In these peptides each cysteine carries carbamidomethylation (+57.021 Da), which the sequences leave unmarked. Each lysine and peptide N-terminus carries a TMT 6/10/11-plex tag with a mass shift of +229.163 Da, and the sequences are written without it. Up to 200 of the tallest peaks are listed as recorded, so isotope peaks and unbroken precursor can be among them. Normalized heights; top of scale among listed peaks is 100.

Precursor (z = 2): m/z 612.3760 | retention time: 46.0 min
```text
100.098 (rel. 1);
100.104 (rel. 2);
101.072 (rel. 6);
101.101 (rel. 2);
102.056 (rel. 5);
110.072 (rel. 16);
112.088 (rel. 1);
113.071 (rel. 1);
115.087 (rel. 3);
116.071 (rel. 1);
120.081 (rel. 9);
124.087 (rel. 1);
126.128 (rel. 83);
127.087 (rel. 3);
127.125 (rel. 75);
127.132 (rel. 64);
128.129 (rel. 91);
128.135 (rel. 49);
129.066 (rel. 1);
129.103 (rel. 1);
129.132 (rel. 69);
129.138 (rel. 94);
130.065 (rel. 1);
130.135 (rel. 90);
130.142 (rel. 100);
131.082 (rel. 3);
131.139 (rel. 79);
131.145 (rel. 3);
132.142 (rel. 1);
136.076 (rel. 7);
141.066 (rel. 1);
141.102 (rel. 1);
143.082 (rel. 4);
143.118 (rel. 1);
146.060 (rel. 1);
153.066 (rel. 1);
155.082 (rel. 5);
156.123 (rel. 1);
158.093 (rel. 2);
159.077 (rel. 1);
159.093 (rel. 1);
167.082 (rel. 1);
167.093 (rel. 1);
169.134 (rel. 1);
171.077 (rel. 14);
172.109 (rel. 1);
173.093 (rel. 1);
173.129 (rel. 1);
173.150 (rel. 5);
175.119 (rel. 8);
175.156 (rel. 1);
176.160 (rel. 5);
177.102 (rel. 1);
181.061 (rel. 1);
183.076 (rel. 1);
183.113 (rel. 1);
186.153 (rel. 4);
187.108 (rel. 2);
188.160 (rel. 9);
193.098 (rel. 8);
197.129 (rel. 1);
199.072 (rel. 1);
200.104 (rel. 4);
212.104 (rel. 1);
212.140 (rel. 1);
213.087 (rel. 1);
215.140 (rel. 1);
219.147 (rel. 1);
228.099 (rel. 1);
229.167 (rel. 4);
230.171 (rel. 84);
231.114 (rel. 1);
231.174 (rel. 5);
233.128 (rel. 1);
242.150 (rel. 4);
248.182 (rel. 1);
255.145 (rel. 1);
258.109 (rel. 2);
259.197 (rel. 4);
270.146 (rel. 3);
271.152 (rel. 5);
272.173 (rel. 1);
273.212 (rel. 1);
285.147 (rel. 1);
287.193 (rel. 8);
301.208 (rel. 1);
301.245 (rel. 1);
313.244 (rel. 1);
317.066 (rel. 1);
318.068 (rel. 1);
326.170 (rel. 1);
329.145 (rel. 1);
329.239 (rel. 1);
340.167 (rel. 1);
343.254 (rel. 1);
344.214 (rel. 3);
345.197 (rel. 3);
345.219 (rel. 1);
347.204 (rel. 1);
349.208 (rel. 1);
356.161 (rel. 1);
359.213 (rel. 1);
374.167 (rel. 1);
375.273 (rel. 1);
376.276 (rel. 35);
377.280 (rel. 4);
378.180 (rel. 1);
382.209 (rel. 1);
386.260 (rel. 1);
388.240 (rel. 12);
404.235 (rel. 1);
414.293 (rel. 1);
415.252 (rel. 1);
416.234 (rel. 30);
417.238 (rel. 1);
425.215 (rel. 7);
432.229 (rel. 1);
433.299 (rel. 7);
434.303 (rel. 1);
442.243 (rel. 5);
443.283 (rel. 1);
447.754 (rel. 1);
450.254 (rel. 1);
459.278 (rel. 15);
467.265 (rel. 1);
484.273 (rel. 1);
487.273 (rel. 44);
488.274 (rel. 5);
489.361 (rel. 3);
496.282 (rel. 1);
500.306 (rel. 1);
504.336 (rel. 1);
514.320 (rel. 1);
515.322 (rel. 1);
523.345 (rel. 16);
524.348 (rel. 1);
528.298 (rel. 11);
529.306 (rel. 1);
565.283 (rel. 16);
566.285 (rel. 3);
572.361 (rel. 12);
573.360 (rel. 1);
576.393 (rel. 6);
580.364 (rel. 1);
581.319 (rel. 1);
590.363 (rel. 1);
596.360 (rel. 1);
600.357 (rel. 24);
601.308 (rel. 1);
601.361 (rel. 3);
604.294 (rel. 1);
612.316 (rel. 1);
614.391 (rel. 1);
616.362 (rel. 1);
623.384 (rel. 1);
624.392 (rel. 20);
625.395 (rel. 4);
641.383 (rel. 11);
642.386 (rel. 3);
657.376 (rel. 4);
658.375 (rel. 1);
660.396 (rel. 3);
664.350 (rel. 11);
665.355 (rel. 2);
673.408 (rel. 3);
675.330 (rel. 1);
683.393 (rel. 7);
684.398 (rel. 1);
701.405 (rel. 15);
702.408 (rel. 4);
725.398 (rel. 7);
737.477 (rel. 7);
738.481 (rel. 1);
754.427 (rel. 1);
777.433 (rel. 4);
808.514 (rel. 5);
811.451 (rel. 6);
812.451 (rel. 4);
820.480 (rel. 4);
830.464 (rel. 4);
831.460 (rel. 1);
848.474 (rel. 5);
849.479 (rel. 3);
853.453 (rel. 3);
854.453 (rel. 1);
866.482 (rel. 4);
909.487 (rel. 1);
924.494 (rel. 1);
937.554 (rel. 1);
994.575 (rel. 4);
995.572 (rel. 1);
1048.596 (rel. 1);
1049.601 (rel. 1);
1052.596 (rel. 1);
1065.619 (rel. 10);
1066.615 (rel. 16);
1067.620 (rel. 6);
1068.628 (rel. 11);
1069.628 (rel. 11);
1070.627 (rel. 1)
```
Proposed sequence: GEAITFK
Reliability: confident, 99%
Mods: only the fixed ones; Chemical formula: C51[13C]8H96N10[15N]2O15; Precursor mass error: +3.9 ppm; Intensity explained: 74%; From protein: Ceramide transfer protein (Cert1, Q9EQG9); Residues: 243-249; Species: Mus musculus; Observed mass: 1222.737 Da; Order taken from the database: none
Matched peaks:
m/z 376.276: y(1) +K
m/z 523.345: y(2) +F
m/z 624.392: y(3) +T
m/z 737.477: y(4) +I
m/z 808.514: y(5) +A
m/z 937.554: y(6) +E
m/z 287.193: b(1) +G
m/z 416.234: b(2) +E
m/z 487.273: b(3) +A
m/z 600.357: b(4) +I
m/z 701.405: b(5) +T
m/z 848.474: b(6) +F
m/z 683.393: b(5)-H2O
m/z 830.464: b(6)-H2O
m/z 259.197: a(1)
m/z 388.240: a(2)
m/z 459.278: a(3)
m/z 572.361: a(4)
m/z 673.408: a(5)
m/z 820.480: a(6)
m/z 102.056: imm(E)
m/z 120.081: imm(F)
m/z 230.171: tag ion
m/z 126.128: reporter
m/z 127.125: reporter
m/z 127.132: reporter
m/z 128.129: reporter
m/z 128.135: reporter
m/z 129.132: reporter
m/z 129.138: reporter
m/z 130.135: reporter
m/z 130.142: reporter
m/z 131.139: reporter
m/z 131.145: reporter
m/z 132.142: reporter M+1
m/z 231.174: tag ion M+1
m/z 377.280: y(1) M+1
m/z 417.238: b(2) M+1
m/z 488.274: b(3) M+1
m/z 524.348: y(2) M+1
m/z 573.360: a(4) M+1
m/z 601.361: b(4) M+1
m/z 625.395: y(3) M+1
m/z 684.398: b(5)-H2O M+1
m/z 702.408: b(5) M+1
m/z 738.481: y(4) M+1
m/z 849.479: b(6) M+1

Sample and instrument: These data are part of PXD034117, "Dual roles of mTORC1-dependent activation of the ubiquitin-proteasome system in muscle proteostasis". Sample from Mus musculus. Recorded for this sample: material: skeletal muscle. The peptides come from proteins digested with trypsin. The instrument was Q Exactive HF.